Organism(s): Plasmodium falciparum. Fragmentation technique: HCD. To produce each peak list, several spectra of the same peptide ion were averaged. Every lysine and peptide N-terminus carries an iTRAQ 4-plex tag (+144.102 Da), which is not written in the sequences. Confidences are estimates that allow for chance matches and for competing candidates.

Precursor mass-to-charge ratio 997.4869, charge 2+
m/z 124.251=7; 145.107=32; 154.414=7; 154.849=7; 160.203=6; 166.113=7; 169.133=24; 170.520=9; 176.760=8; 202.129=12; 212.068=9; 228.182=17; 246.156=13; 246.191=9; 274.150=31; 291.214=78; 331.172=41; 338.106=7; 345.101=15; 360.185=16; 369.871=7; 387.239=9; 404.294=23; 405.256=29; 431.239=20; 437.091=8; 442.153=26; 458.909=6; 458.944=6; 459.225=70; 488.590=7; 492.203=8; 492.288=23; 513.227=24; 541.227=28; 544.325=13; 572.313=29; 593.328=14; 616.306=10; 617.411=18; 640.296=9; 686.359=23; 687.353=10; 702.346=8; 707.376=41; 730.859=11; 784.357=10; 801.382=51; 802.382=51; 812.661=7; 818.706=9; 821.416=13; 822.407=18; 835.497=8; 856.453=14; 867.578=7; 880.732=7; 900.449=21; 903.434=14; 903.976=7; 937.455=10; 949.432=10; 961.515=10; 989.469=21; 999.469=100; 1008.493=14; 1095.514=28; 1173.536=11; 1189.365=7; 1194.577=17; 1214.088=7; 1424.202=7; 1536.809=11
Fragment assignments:
y(1)	291.21
y(2)	405.26
y(3)	492.29
y(5)	707.38
y(6)	821.42
b(1)	202.13
b(2)	331.17
b(3)	459.23
b(4)	572.31
b(5)	686.36
b(6)	801.38
b(7)	900.45
b(10)	1173.54
y(2)-H2O	387.24
y(8)-H2O	989.47
b(6)-NH3	784.36
a(3)	431.24
a(4)	544.33
cleaved tag	145.11
b(5)+i	687.35
b(6)+i	802.38
Proposed peptide: GEQLNDVSADNNTSNK [99%]
Chemical formula: C74[13C]6H132N24[15N]2O33 | Calculated monoisotopic mass: 1992.9592 Da | Explained intensity: 46% | Backbone bonds with an ion: 12 of 15 | Residues whose order the peaks leave open: S8-D10, N12-T13